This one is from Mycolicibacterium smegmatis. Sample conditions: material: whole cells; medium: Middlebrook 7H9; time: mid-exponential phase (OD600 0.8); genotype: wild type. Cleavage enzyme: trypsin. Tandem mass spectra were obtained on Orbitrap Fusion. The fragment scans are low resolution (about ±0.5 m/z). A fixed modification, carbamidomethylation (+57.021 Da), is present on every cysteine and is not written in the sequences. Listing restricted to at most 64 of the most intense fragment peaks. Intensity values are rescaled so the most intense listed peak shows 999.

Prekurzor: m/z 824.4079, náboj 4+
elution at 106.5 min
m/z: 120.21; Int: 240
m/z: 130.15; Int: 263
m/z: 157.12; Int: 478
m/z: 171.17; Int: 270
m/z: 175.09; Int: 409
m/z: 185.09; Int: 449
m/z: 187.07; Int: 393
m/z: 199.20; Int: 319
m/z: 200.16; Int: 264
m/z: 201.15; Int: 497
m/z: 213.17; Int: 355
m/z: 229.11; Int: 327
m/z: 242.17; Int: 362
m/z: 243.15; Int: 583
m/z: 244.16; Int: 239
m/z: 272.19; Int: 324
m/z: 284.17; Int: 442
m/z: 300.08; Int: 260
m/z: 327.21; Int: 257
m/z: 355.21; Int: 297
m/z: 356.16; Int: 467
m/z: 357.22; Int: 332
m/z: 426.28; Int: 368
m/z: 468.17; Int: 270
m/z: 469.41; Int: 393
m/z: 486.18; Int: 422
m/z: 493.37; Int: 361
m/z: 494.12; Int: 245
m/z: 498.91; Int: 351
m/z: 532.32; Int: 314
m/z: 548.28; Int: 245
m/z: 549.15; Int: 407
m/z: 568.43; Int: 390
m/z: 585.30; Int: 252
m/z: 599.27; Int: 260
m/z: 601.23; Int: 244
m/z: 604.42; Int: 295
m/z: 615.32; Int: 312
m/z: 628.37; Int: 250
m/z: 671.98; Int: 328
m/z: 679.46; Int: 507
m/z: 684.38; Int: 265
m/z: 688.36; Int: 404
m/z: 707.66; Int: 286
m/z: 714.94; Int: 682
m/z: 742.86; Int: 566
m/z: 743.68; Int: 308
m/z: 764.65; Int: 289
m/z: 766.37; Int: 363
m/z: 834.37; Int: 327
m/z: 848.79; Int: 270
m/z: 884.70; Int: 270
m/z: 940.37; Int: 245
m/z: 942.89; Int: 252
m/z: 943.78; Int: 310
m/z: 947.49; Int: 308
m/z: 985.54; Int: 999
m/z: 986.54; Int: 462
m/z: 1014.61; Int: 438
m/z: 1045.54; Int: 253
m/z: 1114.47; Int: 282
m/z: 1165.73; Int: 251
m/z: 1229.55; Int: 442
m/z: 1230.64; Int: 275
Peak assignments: y(1) +R at 175.09 | y(5) at 688.36 | y(8) +PAE at 985.54 | y(8) 2+ at 493.37 | y(9) +E at 1114.47 | y(10) +D at 1229.55 | y(10) 2+ at 615.32 | y(11) 2+ +L at 671.98 | y(12) 2+ +A at 707.66 | y(13) 2+ +A at 742.86 | y(15) 2+ +LV at 848.79 | y(16) 2+ +A at 884.70 | b(2) +DA at 187.07 | b(7) at 766.37 | b(9) +TM[Oxidation] at 1014.61 | b(12) 2+ +LDD at 679.46 | b(13) 2+ +A at 714.94 | b(14) 2+ +V at 764.65 | y(1)-H2O at 157.12 | imm. F at 120.21 | y(8) iso1 at 986.54 | y(10) iso1 at 1230.64
Top hit: DAFPHVVTM[Oxidation]LDDAVALVAALDEPAEHNYVR
Conf.: 99%
Other candidates: -
Mods: oxidation on M9; Molecular formula: C146H224N38O47S; Precursor error: -0.1 ppm; Explained intensity: 40%; Source protein: Cobaltochelatase, CobN subunit (cobN, A0QZ17); Protein's organism: Mycolicibacterium smegmatis; Stretches of unproven order: D1-A2, F3-V7, T8-M9, L10-D12, L16-V17, P23-E25, H26-V29